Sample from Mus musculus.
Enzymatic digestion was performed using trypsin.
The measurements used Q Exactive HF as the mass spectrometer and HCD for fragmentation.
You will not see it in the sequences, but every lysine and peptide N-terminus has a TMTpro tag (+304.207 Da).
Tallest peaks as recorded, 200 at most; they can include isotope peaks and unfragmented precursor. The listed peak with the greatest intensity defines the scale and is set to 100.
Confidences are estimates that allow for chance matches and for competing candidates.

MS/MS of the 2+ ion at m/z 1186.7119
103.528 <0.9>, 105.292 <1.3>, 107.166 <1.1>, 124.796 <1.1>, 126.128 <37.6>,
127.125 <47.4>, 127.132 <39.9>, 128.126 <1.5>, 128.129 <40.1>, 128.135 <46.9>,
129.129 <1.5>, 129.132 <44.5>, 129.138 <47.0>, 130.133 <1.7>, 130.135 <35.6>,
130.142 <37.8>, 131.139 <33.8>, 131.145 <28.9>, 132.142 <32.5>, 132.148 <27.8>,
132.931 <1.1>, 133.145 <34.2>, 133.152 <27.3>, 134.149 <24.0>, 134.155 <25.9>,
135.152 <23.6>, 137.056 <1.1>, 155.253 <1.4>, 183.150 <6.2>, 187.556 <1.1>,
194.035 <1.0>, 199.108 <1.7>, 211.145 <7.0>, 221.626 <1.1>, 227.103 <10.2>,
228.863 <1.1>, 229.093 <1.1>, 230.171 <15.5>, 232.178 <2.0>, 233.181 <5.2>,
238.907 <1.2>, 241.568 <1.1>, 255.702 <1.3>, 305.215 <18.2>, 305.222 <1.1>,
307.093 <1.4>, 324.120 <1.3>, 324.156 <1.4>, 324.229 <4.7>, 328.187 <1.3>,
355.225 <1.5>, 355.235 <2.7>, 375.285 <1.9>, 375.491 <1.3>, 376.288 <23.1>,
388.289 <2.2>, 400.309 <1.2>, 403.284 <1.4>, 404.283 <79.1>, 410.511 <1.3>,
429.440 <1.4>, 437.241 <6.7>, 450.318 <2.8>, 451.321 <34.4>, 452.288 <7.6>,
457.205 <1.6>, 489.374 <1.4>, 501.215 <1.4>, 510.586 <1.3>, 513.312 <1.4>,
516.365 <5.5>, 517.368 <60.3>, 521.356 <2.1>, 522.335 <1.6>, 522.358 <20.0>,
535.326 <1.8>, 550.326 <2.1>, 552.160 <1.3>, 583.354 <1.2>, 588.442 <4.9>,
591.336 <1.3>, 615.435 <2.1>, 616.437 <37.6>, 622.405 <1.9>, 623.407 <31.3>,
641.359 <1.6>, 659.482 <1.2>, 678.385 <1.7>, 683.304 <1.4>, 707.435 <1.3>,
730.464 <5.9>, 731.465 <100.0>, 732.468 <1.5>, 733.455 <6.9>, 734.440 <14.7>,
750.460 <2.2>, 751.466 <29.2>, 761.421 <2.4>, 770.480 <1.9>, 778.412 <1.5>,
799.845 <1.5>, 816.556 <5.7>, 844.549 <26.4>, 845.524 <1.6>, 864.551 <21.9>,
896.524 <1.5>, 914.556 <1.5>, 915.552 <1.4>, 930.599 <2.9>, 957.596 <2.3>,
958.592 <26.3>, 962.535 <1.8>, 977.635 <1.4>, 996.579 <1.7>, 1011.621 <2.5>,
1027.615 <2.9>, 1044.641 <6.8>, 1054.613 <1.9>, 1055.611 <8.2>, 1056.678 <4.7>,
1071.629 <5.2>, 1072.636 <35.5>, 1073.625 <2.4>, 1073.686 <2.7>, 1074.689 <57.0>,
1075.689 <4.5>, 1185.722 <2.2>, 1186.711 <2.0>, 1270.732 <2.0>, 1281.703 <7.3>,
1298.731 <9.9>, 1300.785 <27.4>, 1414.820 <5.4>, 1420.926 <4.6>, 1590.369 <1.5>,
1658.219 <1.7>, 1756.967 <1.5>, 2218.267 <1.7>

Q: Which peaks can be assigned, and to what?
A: 451.32 -> y1 +K | 522.36 -> y2 +A | 623.41 -> y3 +T | 751.47 -> y4 +Q | 864.55 -> y5 +I | 977.64 -> y6 +L | 1074.69 -> y7 +P | 1300.79 -> y9 +PE | 1414.82 -> y10 +N | 404.28 -> b1 +V | 517.37 -> b2 +L | 616.44 -> b3 +V | 731.47 -> b4 +D | 844.55 -> b5 +I | 958.59 -> b6 +N | 1072.64 -> b7 +N | 1298.73 -> b9 +PE | 733.46 -> y4-H2O | 734.44 -> y4-NH3 | 1056.68 -> y7-H2O | 1055.61 -> b7-NH3 | 1281.70 -> b9-NH3 | 376.29 -> a1 | 489.37 -> a2 | 588.44 -> a3 | 816.56 -> a5 | 930.60 -> a6 | 1044.64 -> a7 | 1270.73 -> a9 | 1186.71 -> prec^2 | 183.15 -> internal-PL-CO | 199.11 -> internal-PE-CO | 211.15 -> internal-PL | 227.10 -> internal-PE | 229.09 -> internal-NN | 324.16 -> internal-PEP | 324.23 -> internal-PLI | 328.19 -> internal-LVD | 355.24 -> internal-LIQ | 437.24 -> internal-PEPL | 452.29 -> internal-PLIQ | 457.21 -> internal-DINN | 550.33 -> internal-PEPLI | 678.39 -> internal-PEPLIQ | 305.22 -> intact tag | 126.13 -> tag reporter | 127.13 -> tag reporter | 127.13 -> tag reporter | 128.13 -> tag reporter | 128.13 -> tag reporter | 128.14 -> tag reporter | 129.13 -> tag reporter | 129.13 -> tag reporter | 129.14 -> tag reporter | 130.13 -> tag reporter | 130.14 -> tag reporter | 130.14 -> tag reporter | 131.14 -> tag reporter | 131.15 -> tag reporter | 132.14 -> tag reporter | 132.15 -> tag reporter | 133.15 -> tag reporter | 133.15 -> tag reporter | 134.15 -> tag reporter | 134.16 -> tag reporter | 135.15 -> tag reporter | 732.47 -> b4 13C | 1075.69 -> y7 13C

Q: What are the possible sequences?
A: VLVDINNPEPLIQTAK
P(correct): 0.99
Alternatives: none

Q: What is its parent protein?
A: T-complex protein 1 subunit epsilon (Cct5, P80316), residues 155 to 170.

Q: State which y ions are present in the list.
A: y1, y2, y3, y4, y5, y6, y7, y9 and y10.

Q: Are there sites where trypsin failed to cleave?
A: Zero.